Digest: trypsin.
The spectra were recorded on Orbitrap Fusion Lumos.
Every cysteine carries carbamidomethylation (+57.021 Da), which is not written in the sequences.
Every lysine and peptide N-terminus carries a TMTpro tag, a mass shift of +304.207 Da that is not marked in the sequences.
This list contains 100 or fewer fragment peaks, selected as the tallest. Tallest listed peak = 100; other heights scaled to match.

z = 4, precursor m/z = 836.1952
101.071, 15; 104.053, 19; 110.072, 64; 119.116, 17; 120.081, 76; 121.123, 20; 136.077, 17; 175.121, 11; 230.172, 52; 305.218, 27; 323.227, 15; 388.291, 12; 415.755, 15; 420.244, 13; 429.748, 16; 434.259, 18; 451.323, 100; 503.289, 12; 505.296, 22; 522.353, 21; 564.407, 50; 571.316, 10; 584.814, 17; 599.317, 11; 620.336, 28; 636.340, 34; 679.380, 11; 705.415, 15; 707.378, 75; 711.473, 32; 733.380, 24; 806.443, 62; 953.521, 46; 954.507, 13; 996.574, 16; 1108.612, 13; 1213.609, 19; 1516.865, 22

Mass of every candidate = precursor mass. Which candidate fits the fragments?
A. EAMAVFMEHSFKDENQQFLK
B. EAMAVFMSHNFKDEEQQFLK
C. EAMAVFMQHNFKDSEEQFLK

A.

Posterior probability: 99%
Marked peaks: 101.071 imm(Q) | 104.053 imm(M) | 110.072 imm(H) | 120.081 imm(F) | 305.218 tag ion | 434.259 b_1 | 451.323 y_1 | 505.296 b_2 | 564.407 y_2 | 636.340 b_3 | 679.380 a_4 | 707.378 b_4 | 711.473 y_3 | 806.443 b_5 | 953.521 b_6 | 996.574 y_11++ | 1213.609 b_8